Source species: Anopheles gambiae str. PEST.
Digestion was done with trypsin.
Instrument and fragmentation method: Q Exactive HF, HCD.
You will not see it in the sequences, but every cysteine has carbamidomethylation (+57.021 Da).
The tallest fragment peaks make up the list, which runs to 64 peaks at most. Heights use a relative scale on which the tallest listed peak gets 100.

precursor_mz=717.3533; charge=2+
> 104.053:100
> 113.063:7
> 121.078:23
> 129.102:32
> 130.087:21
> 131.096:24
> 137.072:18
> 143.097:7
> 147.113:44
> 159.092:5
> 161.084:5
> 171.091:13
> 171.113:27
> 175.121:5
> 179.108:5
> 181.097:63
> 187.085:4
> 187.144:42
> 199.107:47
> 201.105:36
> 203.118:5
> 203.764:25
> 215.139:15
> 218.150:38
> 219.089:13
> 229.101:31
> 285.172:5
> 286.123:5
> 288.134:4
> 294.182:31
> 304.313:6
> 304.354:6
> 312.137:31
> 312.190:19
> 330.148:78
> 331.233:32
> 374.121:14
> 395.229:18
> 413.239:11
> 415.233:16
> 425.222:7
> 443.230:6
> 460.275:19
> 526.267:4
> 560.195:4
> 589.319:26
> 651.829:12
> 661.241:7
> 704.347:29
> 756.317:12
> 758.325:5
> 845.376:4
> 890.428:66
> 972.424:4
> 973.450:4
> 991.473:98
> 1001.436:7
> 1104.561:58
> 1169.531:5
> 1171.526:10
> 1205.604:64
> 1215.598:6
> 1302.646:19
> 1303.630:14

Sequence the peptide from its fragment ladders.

In neutral form, the 2+ precursor at m/z 717.3533 has a mass of 1432.692 Da.

Take water plus a proton (19.018) as the start and read the y series from the C-terminus:
y1 147.113: +128.095 = K
y2 218.150: +71.037 = A
y3 331.233: +113.083 = L/I
y4 460.275: +129.042 = E
y5 589.319: +129.044 = E
y6 704.347: +115.028 = D
y7 890.428: +186.081 = W
y8 991.473: +101.045 = T
y9 1104.561: +113.088 = L/I
y10 1205.604: +101.043 = T
y11 1302.646: +97.042 = P
Intact peptide (MH+) less the final y ion: 131.05 = M

The b series goes from the N-terminus, and its starting value is a proton (1.007):
b2 229.101: +228.094 = a gap consistent with D + L/I, or E + V, or M + P, or N + N
b3 330.148: +101.047 = T
b4 443.230: +113.082 = L/I
b ion 845.376: +402.146 = residues left unassigned

The peptide MPTLTWDEELAK is the match, with a theoretical mass of 1432.691 Da. The masses do not tell L from I, so that choice is not read from the ladders.

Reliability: confident, 99%
Peak assignments: 104.05: imm M; 991.47: y8; 330.15: b3; 890.43: y7; 1205.60: y10; 181.10: int PT-18; 1104.56: y9; 199.11: int PT; 147.11: y1; 187.14: int TL-28; 218.15: y2; 201.11: a2; 331.23: y3; 129.10: y1-18; 312.14: b3-18; 229.10: b2; 294.18: int PTL-18; 704.35: y6; 171.11: int PT-28; 589.32: y5; 130.09: y1-17; 312.19: int PTL; 1302.65: y11; 460.28: y4; 215.14: int TL; 374.12: int DEE; 651.83: y11^2; 413.24: int PTLT; 425.22: b4-18; 443.23: b4; 159.09: imm W; 560.20: int WDEE; 973.45: y8-18; 526.27: b5-18; 288.13: int TW; 845.38: b7